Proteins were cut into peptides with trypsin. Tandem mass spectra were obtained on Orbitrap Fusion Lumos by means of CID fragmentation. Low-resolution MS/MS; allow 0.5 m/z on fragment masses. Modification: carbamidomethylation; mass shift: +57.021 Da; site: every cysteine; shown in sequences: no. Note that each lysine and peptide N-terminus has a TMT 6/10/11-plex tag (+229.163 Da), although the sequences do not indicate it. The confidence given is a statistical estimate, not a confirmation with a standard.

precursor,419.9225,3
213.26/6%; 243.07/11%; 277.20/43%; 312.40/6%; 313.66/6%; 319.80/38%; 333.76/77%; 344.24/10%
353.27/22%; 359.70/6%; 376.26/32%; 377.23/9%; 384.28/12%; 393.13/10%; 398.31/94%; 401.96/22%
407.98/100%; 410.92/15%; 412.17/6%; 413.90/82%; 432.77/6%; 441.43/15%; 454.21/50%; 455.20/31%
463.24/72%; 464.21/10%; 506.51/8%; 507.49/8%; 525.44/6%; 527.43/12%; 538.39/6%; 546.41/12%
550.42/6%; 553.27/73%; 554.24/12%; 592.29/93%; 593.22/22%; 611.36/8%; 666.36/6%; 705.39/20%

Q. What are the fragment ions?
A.
y1 +K	376.26
y2 +S	463.24
y3 +E	592.29
y4 +I	705.39
y4 2+	353.27
b2 +SH	454.21
b3 +V	553.27
b3 2+	277.20
b4 +I	666.36
b4 2+	333.76
b5 2+ +E	398.31
y4-H2O 2+	344.24
b6-H2O 2+	432.77
prec-H2O 3+	413.90
y1 13C	377.23
y2 13C	464.21
b3 13C	554.24
y3 13C	593.22

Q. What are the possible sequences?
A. SHVIESK
Confidence: confident, 98%

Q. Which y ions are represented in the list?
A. y1, y2, y3 and y4.

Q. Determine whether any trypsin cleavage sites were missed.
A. Zero.